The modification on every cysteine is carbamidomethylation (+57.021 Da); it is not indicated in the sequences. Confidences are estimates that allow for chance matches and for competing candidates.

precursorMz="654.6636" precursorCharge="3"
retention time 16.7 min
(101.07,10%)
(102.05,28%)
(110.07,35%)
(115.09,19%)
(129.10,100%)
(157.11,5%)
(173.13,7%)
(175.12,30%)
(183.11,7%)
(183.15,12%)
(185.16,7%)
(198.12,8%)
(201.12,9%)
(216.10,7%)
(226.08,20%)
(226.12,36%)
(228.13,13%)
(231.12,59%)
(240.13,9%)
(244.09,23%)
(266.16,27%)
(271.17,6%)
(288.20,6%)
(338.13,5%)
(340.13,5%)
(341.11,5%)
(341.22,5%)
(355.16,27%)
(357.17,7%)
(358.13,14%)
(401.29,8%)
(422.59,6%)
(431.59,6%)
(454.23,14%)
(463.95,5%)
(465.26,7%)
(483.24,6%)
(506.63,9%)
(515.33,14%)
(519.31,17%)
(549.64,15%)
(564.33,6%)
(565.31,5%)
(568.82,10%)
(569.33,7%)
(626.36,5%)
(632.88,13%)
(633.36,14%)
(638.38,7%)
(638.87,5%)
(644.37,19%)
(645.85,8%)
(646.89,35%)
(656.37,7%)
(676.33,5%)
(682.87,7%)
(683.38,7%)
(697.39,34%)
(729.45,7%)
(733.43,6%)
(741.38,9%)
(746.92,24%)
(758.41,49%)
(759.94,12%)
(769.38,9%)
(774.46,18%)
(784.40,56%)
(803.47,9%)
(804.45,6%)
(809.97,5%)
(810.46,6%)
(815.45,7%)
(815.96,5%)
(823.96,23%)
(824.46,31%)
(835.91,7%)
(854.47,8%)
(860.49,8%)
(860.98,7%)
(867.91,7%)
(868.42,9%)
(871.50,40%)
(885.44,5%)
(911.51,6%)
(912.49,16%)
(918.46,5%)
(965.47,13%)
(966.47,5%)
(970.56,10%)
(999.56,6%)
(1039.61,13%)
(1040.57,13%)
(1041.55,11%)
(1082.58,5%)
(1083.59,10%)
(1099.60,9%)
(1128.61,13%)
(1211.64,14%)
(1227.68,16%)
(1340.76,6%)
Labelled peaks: {"175.12": "y1+", "784.40": "y6+", "912.49": "y7+", "867.91": "y14++", "676.33": "b6+", "157.11": "y1-H2O+", "835.91": "y14-CH4SO++", "1211.64": "b11-CH4SO+", "885.44": "b15-H2O++", "101.07": "immonium Q", "102.05": "immonium E", "868.42": "y14++ isotope"}
Putative peptide: KVEGFDM[Oxidation]VQKPSYYVR
Assignment confidence: 90%
Lower-ranked matches: -
Modifications: oxidation on M7
Formula: C89H136N22O26S
Monoisotopic mass: 1960.9717 Da
Intensity explained: 14%
Bond coverage: 5 of 15
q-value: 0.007
Stretches of unproven order: K1-V2, E3-D6, M7-Q9, P11-V15

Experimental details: The peptides come from proteins digested with trypsin. Instrument = Orbitrap Exploris 480.